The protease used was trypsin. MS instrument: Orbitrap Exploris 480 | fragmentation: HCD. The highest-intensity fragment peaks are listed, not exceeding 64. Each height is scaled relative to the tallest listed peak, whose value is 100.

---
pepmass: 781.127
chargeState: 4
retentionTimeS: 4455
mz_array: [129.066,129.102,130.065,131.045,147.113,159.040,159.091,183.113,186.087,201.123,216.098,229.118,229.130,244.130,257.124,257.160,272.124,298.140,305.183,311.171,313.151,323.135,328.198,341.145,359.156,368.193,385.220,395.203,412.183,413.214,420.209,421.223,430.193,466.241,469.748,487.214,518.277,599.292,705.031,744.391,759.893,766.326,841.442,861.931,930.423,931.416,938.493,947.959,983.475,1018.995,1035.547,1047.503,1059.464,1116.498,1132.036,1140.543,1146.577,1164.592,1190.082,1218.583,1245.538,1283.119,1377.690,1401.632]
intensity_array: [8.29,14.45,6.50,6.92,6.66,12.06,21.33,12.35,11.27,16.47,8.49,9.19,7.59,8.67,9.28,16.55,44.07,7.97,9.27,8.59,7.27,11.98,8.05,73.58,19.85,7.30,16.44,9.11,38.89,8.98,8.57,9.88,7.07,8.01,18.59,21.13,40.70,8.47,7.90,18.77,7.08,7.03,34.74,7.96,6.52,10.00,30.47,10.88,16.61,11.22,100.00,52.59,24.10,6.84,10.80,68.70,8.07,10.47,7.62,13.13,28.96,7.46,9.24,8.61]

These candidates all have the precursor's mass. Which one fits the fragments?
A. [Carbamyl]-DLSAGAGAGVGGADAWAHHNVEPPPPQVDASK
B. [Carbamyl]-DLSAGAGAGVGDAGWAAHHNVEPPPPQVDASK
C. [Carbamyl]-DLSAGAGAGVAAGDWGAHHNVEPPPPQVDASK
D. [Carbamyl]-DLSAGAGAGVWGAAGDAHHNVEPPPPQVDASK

[Carbamyl]-DLSAGAGAGVWGAAGDAHHNVEPPPPQVDASK, listed as D. Tally of matched b and y ions: 21 for A, 22 for B, 22 for C and 25 for D.

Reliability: highly likely
Fragment assignments:
147.11,y1
305.18,y3
420.21,y4
744.39,y7
841.44,y8
421.22,y8^2
938.49,y9
469.75,y9^2
1035.55,y10
518.28,y10^2
1164.59,y11
1377.69,y13
861.93,y16^2
947.96,y18^2
983.48,y19^2
1019.00,y20^2
1047.50,y21^2
1140.54,y22^2
1190.08,y23^2
1218.58,y24^2
159.04,b1
272.12,b2
359.16,b3
430.19,b4
487.21,b5
129.10,y1-18
1146.58,y11-18
341.15,b3-18
412.18,b4-18
131.05,a1
244.13,a2
129.07,AG internal
183.11,LS-18 internal
186.09,GAG internal
201.12,LS internal
216.10,SAG internal
229.12,VE internal
257.12,AGAG internal
159.09,imm(W)